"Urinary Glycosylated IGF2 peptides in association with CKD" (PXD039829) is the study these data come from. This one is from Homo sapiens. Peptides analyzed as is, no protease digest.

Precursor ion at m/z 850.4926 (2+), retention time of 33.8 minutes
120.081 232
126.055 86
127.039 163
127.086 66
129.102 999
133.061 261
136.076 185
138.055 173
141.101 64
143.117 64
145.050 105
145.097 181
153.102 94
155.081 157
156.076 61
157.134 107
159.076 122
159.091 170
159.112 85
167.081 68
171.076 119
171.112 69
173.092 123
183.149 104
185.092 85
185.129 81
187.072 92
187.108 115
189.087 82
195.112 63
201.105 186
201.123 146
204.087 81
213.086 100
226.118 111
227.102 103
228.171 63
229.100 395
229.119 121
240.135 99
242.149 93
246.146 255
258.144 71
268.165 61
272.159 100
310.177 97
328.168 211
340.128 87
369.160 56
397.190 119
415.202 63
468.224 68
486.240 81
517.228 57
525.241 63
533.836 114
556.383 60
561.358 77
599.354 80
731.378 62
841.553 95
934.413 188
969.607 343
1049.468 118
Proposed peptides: {"KVSLKTALQPMVSALN": 0.99}
Mods: none
Calculated mass: 1698.9702 Da
Precursor mass error: +0.2 ppm
Backbone bonds with an ion: 8 of 15
Protein's organism: Homo sapiens
Measured neutral mass: 1698.971 Da
Stretches of unproven order: K1-V2, S3-K5, T6-L8, V12-A14
Marked peaks: 969.61 (b9) | 133.06 (y1) | 246.15 (y2) | 229.12 (y2-NH3) | 533.84 (b10^2+) | 841.55 (b8) | 599.35 (b11^2+) | 228.17 (b2) | 731.38 (y7) | 556.38 (b5)